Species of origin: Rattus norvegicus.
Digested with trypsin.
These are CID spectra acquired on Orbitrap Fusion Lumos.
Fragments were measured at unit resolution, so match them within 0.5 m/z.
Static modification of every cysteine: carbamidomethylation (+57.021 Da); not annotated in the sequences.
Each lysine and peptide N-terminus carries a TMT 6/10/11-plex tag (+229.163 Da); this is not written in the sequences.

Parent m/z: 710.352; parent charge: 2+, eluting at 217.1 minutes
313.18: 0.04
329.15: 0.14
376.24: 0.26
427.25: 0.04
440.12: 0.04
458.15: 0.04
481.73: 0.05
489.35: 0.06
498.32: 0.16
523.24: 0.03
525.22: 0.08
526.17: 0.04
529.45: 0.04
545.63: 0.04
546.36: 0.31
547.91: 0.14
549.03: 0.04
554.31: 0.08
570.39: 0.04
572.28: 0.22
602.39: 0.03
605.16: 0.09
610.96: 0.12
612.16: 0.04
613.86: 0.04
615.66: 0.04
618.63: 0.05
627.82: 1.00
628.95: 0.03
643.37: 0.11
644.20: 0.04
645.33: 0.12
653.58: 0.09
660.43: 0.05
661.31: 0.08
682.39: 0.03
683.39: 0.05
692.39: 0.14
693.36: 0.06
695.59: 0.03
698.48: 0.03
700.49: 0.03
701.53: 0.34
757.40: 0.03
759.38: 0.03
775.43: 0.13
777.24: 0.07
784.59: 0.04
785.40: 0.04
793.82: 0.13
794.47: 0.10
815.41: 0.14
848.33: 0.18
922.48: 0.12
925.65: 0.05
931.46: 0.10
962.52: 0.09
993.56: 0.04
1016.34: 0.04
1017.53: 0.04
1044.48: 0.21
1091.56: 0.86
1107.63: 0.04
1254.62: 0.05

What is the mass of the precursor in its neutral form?
It is 1418.689 Da, since (m/z − 1.00728) × 2 gives that value.

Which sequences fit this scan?
QTIAGDFEYF
Probability correct: 99%
Could also be: none

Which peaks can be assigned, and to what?
1091.56,b(8)
701.53,p-H2O²⁺
572.28,b(3)
1044.48,y(9)-H2O
848.33,y(7)
329.15,y(2)
815.41,b(6)
643.37,b(4)
962.52,b(7)
605.16,y(4)
554.31,b(3)-H2O
777.24,y(6)
683.39,b(5)-NH3
1254.62,b(9)
644.20,b(4) 13C
440.12,y(3)-H2O
458.15,y(3)
700.49,b(5)
759.38,y(6)-H2O
682.39,b(5)-H2O

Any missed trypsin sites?
There are none.